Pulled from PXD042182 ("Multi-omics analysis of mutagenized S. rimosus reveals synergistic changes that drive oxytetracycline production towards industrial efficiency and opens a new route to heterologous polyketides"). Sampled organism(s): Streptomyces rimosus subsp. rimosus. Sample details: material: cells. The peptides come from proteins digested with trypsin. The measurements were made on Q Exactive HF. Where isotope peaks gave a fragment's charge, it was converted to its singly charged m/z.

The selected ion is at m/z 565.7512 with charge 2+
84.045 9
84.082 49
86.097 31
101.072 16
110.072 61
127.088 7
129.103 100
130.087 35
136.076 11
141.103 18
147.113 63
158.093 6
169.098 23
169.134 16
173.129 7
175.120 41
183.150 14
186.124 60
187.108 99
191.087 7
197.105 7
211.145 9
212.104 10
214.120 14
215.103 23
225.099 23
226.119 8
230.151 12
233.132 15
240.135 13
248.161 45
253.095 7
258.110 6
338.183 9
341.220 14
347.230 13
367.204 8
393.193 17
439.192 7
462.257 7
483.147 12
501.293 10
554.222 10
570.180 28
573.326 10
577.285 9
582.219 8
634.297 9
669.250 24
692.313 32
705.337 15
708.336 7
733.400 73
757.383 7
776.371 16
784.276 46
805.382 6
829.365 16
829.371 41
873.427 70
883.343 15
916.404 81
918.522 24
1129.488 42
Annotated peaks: 147.113: y1, 248.161: y2, 347.230: y3, 462.257: y4, 577.285: y5, 692.313: y6, 829.371: y7, 916.404: y8, 215.103: b2, 439.192: b4, 554.222: b5, 669.250: b6, 784.276: b7, 883.343: b8, 129.103: y1-H2O, 130.087: y1-NH3, 230.151: y2-H2O, 187.108: a2, 197.105: int(SH-CO), 225.099: int(SH), 253.095: int(HD), 483.147: int(HDDD), 84.082: immonium K-NH3, 110.072: immonium H
Best candidate: DVSHDDDVTK
Confidence: 0.99
Chemical formula: C45H71N13O21
Share of listed intensity explained: 53%
Protein: Multifunctional 2-oxoglutarate metabolism enzyme (kgd, A0ABY3YYC2)
Residues: 423-432
Species: Streptomyces rimosus
Observed mass: 1129.488 Da
Cleavage: one end was not made by the enzyme
Order taken from the database: D1-V2